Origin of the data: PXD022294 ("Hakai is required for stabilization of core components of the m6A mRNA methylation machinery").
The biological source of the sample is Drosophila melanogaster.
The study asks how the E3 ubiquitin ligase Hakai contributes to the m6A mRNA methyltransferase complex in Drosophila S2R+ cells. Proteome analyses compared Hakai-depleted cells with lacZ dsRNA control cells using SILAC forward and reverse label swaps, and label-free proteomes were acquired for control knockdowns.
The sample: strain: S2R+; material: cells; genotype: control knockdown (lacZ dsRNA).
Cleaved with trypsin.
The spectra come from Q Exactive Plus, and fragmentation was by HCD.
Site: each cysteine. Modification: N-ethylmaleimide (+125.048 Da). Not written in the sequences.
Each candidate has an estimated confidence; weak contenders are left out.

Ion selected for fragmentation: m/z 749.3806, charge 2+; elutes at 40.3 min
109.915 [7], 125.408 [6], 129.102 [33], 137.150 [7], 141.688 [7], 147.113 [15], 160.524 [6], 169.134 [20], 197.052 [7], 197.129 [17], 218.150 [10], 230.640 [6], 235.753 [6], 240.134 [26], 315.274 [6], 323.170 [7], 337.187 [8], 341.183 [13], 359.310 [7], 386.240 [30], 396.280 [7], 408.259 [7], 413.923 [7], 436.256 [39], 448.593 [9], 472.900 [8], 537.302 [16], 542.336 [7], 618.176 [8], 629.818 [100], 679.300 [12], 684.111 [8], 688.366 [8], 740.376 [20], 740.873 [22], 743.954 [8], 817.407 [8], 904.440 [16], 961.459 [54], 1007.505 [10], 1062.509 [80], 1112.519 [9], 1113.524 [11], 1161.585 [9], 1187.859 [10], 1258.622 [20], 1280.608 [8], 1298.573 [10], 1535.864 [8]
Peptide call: [-17.0265]-QKPVTGSETNSPAAK
Match probability: 0.99
PTMs: cyclisation to pyroglutamate on the N-terminus; Formula: C63H104N18O24; Monoisotopic mass: 1496.7471 Da; Bonds covered: 10 of 14; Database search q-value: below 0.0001; Observed mass: 1496.747 Da
Identified fragments:
147.113,y1
218.150,y2
386.240,y4
688.366,y7
817.407,y8
904.440,y9
961.459,y10
1062.509,y11
1161.585,y12
1258.622,y13
629.818,y13 2+
240.134,b2
337.187,b3
436.256,b4
537.302,b5
341.183,b7 2+
1112.519,b11
1280.608,b13
129.102,y1-H2O
408.259,a4
740.376,precursor-H2O 2+
740.873,precursor-NH3 2+
169.134,int(PV-CO)
197.129,int(PV)
1113.524,b11 isotope